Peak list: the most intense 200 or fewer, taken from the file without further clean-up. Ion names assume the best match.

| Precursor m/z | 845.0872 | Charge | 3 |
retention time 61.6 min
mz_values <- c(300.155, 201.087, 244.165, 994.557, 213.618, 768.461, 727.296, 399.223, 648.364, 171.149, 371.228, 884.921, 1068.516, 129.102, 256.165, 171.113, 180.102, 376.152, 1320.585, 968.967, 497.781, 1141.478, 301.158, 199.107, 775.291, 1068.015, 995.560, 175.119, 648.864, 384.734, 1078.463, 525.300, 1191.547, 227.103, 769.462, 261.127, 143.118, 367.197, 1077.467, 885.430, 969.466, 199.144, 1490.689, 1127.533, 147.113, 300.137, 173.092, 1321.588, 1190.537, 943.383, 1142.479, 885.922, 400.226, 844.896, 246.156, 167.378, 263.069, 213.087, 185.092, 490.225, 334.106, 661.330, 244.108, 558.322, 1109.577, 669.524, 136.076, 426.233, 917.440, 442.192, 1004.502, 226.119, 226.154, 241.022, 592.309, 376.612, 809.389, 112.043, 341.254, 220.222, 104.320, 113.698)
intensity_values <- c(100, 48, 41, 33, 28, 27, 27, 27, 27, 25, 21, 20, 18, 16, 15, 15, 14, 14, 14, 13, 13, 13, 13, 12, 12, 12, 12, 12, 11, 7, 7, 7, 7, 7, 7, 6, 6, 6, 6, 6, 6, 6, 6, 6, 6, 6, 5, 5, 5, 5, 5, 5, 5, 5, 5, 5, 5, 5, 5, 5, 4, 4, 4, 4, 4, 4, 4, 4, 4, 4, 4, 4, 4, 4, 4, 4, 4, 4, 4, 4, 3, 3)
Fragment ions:
147.113	y1+
244.165	y2+
558.322	y5+
768.461	y7+
384.734	y7++
994.557	y9+
497.781	y9++
1109.577	y10+
884.921	y16++
968.967	y18++
1068.015	y20++
201.087	b2+
300.155	b3+
399.223	b4+
129.102	y1-H2O+
226.154	y2-H2O+
173.092	a2+
371.228	a4+
171.113	PT-CO internal
171.149	VV-CO internal
185.092	DP-CO internal
199.107	PT internal
199.144	VV internal
213.087	DP internal
226.119	PQ internal
227.103	PE internal
263.069	M(ox)D internal
334.106	DAM(ox) internal
367.197	PTPA internal
426.233	PLSQ internal
442.192	PQTD internal
525.300	PLSQV internal
592.309	PTPAPQ internal
301.158	b3+ M+1
400.226	b4+ M+1
769.462	y7+ M+1
885.430	y16++ M+1
969.466	y18++ M+1
995.560	y9+ M+1
1068.516	y20++ M+1
Possible peptides:
- AEVVPTPAPQTDAM(ox)DPEPLSQVPK | probable, 90%
Modified residues: oxidation on M14
Formula: C110H177N27O39S
Precursor mass error: -0.8 ppm
Intensity explained: 63%
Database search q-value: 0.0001
From protein: 28S rRNA (cytosine-C(5))-methyltransferase (Nsun5, Q8K4F6)
Taxon: Mus musculus
Neutral mass: 2532.240 Da

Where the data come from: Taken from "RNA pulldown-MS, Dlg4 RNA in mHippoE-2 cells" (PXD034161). The analysed material came from Mus musculus. The sample: strain: mHippoE-2; material: hippocampal cell line lysate; extract: RNA pulldown, streptavidin-agarose, biotin elution. Proteins were subjected to digestion with trypsin. Instrument for these spectra: Q Exactive HF.